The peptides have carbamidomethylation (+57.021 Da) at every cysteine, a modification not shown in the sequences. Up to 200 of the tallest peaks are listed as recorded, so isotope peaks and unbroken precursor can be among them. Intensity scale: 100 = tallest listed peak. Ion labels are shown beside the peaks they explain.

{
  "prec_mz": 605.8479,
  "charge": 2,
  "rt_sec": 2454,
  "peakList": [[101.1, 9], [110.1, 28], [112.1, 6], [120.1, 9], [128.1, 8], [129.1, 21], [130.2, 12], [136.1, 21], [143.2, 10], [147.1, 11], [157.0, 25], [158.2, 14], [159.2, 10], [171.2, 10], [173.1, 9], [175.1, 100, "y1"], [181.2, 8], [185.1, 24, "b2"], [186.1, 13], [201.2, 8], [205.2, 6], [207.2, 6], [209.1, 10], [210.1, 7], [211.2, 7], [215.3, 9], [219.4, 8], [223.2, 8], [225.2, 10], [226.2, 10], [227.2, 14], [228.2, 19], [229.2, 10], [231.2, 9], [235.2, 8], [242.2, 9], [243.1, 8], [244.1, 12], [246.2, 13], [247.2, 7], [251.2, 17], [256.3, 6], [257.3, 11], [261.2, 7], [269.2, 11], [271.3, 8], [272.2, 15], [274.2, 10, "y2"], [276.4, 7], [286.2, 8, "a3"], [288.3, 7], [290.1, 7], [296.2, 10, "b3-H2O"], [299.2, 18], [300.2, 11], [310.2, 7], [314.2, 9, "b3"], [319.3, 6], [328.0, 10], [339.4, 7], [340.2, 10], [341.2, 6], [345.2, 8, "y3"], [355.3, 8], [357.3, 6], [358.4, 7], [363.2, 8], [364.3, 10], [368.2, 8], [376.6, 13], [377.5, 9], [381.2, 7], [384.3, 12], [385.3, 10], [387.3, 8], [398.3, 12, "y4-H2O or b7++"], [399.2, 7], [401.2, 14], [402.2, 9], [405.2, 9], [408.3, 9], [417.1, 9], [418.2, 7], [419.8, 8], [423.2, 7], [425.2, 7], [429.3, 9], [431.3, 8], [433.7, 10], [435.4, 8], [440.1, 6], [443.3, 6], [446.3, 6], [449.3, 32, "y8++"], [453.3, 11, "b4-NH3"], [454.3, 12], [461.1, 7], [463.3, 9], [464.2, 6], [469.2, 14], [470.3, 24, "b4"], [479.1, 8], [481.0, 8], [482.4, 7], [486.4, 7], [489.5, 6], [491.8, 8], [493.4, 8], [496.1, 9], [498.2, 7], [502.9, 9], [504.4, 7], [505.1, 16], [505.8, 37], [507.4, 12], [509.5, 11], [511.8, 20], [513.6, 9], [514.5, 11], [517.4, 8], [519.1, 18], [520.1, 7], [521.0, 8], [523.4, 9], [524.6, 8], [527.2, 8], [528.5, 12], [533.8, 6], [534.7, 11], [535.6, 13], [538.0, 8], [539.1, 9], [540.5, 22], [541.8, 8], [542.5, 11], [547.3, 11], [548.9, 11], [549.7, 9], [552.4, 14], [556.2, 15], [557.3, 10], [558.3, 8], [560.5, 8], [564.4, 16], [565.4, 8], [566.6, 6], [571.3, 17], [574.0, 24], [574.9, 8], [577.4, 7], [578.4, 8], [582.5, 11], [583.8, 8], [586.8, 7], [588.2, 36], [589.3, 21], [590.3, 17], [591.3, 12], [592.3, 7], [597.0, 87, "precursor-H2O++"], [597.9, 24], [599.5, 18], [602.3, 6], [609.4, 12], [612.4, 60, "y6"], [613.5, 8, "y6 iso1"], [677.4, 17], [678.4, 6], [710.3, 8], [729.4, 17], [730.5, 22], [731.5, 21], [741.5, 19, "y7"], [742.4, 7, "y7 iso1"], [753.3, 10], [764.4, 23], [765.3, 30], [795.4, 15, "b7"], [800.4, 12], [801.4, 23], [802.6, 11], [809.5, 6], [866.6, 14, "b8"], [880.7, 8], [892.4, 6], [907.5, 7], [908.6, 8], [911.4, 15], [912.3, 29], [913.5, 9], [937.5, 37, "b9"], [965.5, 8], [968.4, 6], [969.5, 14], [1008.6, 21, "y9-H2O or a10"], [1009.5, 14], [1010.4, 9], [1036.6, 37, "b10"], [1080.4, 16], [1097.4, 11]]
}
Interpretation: LAEREPVAAVR
Estimated confidence: 0.99
Lower-ranked matches: none close
Mods: none
Precursor error: -1.4 ppm
Backbone bonds with an ion: 8 of 10
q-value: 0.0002
Measured neutral mass: 1209.681 Da

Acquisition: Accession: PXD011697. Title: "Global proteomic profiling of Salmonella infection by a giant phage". Recorded for this sample: organism: Salmonella enterica serovar Typhimurium; material: cells; medium: M9CA medium with glucose. The proteins were cleaved with trypsin. Measurements were performed with Orbitrap Fusion Lumos as the instrument. Fragment masses are of low resolution, good to about 0.5 m/z.